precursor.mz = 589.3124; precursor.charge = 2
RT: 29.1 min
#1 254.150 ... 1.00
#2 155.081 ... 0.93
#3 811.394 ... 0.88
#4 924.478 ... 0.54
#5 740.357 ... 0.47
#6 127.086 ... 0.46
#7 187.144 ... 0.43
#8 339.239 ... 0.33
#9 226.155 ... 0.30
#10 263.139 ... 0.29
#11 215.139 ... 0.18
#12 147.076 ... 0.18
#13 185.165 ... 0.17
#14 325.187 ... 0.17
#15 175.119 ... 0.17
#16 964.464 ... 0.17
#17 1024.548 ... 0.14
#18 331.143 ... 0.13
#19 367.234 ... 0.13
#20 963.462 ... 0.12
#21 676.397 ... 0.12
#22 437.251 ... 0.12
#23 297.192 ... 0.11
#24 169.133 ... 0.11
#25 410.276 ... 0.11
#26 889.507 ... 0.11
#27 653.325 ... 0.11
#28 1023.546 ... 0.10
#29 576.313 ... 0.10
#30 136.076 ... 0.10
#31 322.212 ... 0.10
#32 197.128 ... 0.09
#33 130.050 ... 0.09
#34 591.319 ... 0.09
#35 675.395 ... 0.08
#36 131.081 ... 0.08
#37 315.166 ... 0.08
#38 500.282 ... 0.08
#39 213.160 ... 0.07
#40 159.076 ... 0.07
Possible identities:
1. GPVIASTDYVR	99%
PTMs: none | Elemental formula: C52H84N14O17 | Calculated mass: 1176.6139 Da | Intensity explained: 72% | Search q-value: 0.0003 | Residues whose order the peaks leave open: G1-P2, T7-D8, Y9-V10
Peak labels:
175.119	y1
437.251	y3
653.325	y5
740.357	y6
811.394	y7
924.478	y8
1023.546	y9
155.081	b2
254.150	b3
367.234	b4
127.086	a2
226.155	a3
339.239	a4
131.081	int. AS-CO
159.076	int. AS
169.133	int. PV-CO
185.165	int. VI-CO
197.128	int. PV
213.160	int. VI
263.139	int. YV
136.076	imm Y

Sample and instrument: Cleaved with trypsin. Mass spectrometer Orbitrap Fusion, fragmentation HCD.